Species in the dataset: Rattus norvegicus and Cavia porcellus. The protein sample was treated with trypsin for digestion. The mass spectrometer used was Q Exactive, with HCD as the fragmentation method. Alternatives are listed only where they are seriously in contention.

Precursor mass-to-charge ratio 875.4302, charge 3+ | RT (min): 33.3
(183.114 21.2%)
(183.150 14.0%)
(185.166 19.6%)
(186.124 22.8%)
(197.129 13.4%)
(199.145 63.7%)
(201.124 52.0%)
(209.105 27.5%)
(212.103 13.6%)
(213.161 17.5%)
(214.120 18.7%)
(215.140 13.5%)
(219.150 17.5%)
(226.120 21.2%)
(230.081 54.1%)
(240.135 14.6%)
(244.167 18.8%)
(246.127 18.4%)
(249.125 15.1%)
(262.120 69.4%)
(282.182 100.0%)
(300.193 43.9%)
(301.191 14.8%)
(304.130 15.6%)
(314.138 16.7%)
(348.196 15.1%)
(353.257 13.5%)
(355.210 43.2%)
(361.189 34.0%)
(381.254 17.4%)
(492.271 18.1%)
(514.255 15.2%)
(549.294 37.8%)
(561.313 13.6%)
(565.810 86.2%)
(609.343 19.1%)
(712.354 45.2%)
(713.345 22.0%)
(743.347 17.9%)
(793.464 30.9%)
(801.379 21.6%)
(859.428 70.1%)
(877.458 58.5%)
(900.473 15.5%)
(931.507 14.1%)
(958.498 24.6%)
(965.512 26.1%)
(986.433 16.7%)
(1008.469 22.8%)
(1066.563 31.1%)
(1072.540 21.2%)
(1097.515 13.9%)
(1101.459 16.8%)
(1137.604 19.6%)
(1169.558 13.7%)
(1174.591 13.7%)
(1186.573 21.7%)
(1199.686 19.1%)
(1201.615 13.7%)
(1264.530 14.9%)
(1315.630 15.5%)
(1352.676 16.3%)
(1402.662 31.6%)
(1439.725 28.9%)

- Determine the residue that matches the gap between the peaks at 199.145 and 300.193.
  A residue mass of 101.048, that of threonine (T), matches the observed gap of 101.048.

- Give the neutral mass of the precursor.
  2623.269 Da. Working: subtract the proton mass 1.00728 from the m/z, then multiply by 3.

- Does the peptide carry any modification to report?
  No reportable modification.

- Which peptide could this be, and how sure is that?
  VVTVFNVADNYSENNVFYGHHAK
Reliability: 99%

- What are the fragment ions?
  - 282.18: b3-H2O
- 859.43: y7
- 199.15: b2
- 201.12: y2-NH3
- 712.35: y6
- 300.19: b3
- 355.21: y3
- 549.29: y5
- 361.19: int. VFN
- 1402.66: y12
- 958.50: y8
- 1186.57: y10
- 1072.54: y9
- 492.27: y4
- 381.25: b4-H2O
- 1315.63: y11
- 348.20: int. TVF
- 1169.56: y10-NH3